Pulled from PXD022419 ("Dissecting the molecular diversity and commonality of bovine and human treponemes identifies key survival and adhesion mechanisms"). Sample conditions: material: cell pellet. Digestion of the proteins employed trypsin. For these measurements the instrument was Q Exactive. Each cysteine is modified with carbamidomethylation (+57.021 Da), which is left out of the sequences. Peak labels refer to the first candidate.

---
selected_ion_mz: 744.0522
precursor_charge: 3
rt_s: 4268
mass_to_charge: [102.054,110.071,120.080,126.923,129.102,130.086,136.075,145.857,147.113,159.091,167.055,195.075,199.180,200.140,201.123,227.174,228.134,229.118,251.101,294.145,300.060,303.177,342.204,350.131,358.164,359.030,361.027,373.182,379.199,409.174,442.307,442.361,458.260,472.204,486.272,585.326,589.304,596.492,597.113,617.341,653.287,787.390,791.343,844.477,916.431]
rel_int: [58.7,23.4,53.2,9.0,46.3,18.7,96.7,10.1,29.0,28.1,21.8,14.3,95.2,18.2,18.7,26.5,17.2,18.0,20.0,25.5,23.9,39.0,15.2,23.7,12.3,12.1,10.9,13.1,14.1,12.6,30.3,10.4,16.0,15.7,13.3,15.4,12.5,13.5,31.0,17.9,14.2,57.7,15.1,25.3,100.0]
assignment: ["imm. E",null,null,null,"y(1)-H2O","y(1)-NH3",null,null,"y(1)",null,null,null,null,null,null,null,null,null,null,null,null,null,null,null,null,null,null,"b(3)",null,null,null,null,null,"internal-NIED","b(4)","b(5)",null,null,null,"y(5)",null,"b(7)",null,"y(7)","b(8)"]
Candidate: RTDIVSDEVEEINIEDLIK
Assignment confidence: 90%
Modified residues: none | Chemical formula: C95H160N24O37 | Precursor mass error: -1.3 ppm | Matched intensity: 34% | Backbone bonds with an ion: 8 of 18 | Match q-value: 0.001